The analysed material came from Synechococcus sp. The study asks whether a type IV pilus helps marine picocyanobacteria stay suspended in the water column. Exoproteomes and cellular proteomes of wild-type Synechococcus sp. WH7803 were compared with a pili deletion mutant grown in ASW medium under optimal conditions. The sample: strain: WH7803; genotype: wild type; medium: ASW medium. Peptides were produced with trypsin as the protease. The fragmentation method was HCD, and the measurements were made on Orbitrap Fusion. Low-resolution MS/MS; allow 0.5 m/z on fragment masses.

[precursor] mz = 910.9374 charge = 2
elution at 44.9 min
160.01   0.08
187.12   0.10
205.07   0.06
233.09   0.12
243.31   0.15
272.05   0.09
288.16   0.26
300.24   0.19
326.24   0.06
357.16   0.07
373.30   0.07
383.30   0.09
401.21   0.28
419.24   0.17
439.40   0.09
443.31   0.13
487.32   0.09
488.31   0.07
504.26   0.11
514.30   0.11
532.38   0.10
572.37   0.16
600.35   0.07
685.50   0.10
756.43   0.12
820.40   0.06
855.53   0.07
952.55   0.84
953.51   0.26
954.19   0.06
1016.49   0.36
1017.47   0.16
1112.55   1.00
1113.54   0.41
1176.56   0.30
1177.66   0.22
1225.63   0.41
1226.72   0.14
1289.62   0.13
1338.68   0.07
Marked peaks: {"820.40": "y7", "1016.49": "y9", "1176.56": "y10", "1289.62": "y11", "233.09": "b2", "419.24": "b4", "532.38": "b5", "272.05": "b3-H2O", "401.21": "b4-H2O", "514.30": "b5-H2O", "205.07": "a2", "504.26": "a5", "1017.47": "y9 iso1", "1177.66": "y10 iso1"}
Peptide: MTGELIC(+57.02)PVAIEQGM(+15.99)R
Confidence in the match: probable, 90%
Calculated monoisotopic mass: 1819.8631 Da | Intensity explained: 31% | Cleavages seen: 6 of 15 | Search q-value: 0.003 | Order taken from the database: M1-T2, G3-E4, P8-V9, A10-R16